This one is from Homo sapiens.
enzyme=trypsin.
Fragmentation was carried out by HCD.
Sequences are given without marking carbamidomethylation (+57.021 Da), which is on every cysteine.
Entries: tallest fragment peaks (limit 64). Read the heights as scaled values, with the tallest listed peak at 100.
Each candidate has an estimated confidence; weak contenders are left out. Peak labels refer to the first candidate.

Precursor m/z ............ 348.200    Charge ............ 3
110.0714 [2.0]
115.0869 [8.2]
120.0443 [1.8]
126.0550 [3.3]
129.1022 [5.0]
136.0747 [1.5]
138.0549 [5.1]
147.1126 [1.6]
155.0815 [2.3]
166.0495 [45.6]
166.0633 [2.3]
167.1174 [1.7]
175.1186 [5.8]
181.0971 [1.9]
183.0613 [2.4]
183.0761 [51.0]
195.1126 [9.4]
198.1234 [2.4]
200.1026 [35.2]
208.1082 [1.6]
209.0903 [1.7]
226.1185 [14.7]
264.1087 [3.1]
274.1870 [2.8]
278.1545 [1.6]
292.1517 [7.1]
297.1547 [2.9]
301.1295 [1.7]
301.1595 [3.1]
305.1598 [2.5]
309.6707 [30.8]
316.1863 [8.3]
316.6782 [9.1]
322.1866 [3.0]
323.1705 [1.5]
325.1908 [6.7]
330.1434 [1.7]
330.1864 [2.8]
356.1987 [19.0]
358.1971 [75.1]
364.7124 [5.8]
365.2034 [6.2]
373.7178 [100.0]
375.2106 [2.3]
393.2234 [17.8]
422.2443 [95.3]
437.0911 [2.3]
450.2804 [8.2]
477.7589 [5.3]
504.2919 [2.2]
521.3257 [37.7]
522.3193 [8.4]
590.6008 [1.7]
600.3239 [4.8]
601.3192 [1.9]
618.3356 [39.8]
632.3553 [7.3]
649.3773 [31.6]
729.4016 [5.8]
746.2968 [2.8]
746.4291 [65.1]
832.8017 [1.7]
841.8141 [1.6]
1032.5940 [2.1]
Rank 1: not identified
Neutral mass: 1041.578 Da